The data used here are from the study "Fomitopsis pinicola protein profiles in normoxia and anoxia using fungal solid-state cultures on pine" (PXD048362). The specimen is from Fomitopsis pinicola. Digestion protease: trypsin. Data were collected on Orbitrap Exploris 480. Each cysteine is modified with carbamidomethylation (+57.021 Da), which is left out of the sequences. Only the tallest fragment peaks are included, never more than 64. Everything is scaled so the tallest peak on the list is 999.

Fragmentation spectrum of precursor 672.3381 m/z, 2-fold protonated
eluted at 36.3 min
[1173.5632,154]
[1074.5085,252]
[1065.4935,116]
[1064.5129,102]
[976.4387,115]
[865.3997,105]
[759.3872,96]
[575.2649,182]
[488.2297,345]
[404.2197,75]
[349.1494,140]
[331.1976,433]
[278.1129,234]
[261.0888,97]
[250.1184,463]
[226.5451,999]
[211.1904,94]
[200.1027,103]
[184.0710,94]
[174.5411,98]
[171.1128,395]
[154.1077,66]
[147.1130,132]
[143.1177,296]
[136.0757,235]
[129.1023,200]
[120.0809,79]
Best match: AVVGEEALSPEDK - 0.99
PTMs: none
Error: +0.0 ppm
Matched intensity: 33%
Order not shown by the fragments: A1-V2, V3-E6, A7-L8, P10-D12
Labelled peaks: y1-H2O = 129.1023, a2 = 143.1177, y1 = 147.1130, b2 = 171.1128, y4 = 488.2297, y5 = 575.2649, y7 = 759.3872, b11-H2O = 1064.5129, y11 = 1173.5632